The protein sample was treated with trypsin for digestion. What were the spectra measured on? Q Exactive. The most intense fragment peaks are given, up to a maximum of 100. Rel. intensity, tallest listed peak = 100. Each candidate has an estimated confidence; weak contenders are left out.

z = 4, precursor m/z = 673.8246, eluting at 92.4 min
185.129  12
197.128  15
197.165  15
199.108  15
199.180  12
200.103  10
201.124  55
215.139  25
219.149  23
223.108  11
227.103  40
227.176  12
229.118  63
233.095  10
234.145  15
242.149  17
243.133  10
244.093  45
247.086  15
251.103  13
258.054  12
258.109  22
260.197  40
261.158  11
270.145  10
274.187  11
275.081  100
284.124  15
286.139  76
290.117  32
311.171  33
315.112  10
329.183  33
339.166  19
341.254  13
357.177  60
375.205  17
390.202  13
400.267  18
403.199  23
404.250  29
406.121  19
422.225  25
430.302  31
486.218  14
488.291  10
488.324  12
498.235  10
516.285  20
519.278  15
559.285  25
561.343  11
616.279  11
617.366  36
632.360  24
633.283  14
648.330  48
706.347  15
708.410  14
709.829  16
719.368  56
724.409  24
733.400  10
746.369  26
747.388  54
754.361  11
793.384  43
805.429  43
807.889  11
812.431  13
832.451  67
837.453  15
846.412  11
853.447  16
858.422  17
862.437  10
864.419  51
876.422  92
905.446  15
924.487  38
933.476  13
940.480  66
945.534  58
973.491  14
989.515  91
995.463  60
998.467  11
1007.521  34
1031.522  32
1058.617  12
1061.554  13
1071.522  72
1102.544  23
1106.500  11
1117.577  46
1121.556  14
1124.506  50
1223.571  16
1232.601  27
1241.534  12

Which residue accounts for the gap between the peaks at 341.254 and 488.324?
Here the gap is 147.070, a match for phenylalanine (F) with its residue mass of 147.068.

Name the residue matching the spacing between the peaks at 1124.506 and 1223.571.
Difference 99.065, in line with valine (V) (residue mass 99.068).

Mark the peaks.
{"234.145": "y2", "341.254": "b3", "422.225": "y4", "488.324": "b4", "498.235": "y9++", "559.285": "y5", "617.366": "b5", "706.347": "y6", "793.384": "y7", "805.429": "b7", "846.412": "y8-H2O", "864.419": "y8", "995.463": "y9", "1031.522": "b9", "1106.500": "y10-H2O", "1124.506": "y10", "1223.571": "y11"}

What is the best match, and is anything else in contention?
KVLFEMGPEYSSTVEMASFHSTSK
How sure: 99%
Apparently also in the isolation window: NC(cam)M(ox)SEFMGLIK, 2+, precursor 673.30. Ions: y2 260.197, b2 275.081, y4 430.302, y5 561.343, y6 708.410, y7 837.453, y8 924.487, y9 1071.522